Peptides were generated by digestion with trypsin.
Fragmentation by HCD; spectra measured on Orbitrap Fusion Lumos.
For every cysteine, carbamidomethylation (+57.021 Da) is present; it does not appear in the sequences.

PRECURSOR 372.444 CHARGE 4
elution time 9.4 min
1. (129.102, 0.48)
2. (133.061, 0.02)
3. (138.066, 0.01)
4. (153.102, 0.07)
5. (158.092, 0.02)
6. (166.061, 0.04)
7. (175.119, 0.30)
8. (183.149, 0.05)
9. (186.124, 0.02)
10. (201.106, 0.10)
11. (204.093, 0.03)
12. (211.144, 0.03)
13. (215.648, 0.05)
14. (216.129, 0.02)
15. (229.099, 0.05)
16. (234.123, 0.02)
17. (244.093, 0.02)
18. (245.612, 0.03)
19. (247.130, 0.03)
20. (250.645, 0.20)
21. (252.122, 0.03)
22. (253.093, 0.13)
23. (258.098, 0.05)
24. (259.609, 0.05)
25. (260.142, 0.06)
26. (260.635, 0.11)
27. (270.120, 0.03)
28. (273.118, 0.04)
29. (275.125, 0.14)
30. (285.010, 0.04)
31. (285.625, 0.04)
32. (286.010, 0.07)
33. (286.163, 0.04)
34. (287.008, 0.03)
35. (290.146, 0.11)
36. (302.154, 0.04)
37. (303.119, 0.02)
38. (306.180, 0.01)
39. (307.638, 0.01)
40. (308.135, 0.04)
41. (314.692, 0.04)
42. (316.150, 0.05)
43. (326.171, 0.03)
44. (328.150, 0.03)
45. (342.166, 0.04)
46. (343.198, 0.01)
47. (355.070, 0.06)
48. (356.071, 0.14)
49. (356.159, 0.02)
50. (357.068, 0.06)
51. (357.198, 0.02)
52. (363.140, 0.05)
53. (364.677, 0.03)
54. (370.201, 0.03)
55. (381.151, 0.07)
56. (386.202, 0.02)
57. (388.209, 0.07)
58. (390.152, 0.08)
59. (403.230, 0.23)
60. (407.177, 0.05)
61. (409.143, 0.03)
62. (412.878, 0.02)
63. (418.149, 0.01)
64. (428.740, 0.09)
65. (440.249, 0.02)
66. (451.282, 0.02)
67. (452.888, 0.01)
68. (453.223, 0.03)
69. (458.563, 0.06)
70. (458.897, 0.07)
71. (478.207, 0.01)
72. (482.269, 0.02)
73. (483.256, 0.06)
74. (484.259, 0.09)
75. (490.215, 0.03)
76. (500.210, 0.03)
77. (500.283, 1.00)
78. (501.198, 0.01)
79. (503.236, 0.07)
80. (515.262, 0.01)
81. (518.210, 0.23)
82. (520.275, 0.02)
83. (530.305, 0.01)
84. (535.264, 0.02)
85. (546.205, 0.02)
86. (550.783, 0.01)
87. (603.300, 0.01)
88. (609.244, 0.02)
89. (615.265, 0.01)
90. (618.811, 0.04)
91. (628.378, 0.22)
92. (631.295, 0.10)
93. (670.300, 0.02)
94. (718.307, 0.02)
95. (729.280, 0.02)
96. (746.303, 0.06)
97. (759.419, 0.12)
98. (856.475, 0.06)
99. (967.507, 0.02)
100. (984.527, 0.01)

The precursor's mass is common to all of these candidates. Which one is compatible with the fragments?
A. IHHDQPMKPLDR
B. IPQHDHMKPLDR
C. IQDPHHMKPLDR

A, i.e. IHHDQPMKPLDR.

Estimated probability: 0.99
Assignments: 158.092: y1-17, 175.119: y1, 183.149: internal PL-28, 201.106: internal PM-28, 211.144: internal PL, 229.099: internal PM, 244.093: internal DQ, 247.130: internal HH-28, 250.645: y4^2, 252.122: b4^2, 253.093: internal HD, 260.142: internal MK, 273.118: y2-17, 275.125: internal HH, 286.163: y7^3, 290.146: y2, 306.180: y5-17^2, 307.638: b5-17^2, 314.692: y5^2, 316.150: b5^2, 326.171: internal PLD, 357.198: internal PMK, 364.677: b6^2, 370.201: b3-18, 381.151: internal HDQ, 386.202: y3-17, 388.209: b3, 390.152: internal HHD, 403.230: y3, 412.878: y10^3, 428.740: y7^2, 458.563: y11^3, 458.897: y11^3 iso1, 478.207: internal HDQP, 482.269: y4-18, 483.256: y4-17, 484.259: y8-17^2, 500.283: y4, 503.236: b4, 518.210: internal HHDQ, 603.300: a5, 618.811: y10^2, 628.378: y5, 631.295: b5, 759.419: y6, 856.475: y7, 967.507: y8-17, 984.527: y8